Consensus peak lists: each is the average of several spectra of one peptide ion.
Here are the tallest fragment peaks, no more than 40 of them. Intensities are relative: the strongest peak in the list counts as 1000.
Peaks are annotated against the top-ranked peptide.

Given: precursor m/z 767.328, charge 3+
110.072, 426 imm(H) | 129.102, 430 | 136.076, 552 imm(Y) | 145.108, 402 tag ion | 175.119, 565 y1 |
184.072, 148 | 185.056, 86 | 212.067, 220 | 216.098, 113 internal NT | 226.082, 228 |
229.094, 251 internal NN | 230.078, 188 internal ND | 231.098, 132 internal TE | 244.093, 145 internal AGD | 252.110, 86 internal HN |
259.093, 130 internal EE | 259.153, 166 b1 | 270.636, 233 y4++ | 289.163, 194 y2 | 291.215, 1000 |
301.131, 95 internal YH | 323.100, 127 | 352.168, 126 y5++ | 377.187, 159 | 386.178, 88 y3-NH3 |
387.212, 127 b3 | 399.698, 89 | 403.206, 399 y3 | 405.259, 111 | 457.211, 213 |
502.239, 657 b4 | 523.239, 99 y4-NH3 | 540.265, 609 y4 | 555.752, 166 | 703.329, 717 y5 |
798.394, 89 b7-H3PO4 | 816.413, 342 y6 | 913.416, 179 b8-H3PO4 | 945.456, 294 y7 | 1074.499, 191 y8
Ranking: {"[iTRAQ4plex]-NAGDLS[Phospho]NDNTEEIYHNNR": "very high, 99%"}
Chemical formula: C87[13C]3H139N29[15N]O39P | Explained intensity: 72% | From protein: Putative E3 ubiquitin-protein ligase protein PFF1365c (PFF1365c, C6KTB7)

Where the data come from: Sampled organism(s): Plasmodium falciparum. Fragmented by HCD.